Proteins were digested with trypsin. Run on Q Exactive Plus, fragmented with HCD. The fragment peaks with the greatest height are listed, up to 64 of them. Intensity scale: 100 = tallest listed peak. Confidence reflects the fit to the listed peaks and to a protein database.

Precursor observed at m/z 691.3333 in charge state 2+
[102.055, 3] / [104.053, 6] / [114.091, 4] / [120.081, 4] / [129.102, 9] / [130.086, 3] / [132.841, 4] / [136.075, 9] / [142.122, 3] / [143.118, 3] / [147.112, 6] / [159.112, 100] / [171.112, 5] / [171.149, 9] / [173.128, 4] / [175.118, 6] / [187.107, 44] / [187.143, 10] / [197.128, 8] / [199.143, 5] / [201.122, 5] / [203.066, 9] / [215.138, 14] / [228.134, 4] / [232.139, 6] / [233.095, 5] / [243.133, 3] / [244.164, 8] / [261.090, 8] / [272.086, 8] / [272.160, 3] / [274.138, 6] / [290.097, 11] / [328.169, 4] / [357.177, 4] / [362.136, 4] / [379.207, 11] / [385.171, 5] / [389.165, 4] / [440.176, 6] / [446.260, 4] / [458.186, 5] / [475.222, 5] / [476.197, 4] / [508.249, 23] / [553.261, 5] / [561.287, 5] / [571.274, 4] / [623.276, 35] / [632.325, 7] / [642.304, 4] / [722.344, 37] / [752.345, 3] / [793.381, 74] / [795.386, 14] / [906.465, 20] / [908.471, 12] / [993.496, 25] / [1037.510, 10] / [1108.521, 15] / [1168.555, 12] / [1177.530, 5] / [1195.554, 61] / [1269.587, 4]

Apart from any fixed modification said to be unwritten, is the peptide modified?
No, nothing to report.

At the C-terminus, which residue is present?
R (arginine).

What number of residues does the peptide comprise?
13 residues in total.

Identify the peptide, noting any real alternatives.
- SVSDSLAVDEFGR | 0.99

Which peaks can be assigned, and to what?
102.06 (immonium E) | 120.08 (immonium F) | 143.12 (int. AV-CO) | 159.11 (a2) | 171.11 (int. AV) | 173.13 (int. SL-CO) | 175.12 (y1) | 187.11 (b2) | 201.12 (int. SL) | 203.07 (int. SD) | 232.14 (y2) | 272.09 (int. SDS-H2O) | 272.16 (int. SLA) | 274.14 (b3) | 290.10 (int. SDS) | 379.21 (y3) | 389.17 (b4) | 458.19 (b5-H2O) | 476.20 (b5) | 508.25 (y4) | 571.27 (b6-H2O) | 623.28 (y5) | 642.30 (b7-H2O) | 722.34 (y6) | 793.38 (y7) | 906.47 (y8) | 993.50 (y9) | 1108.52 (y10) | 1195.55 (y11)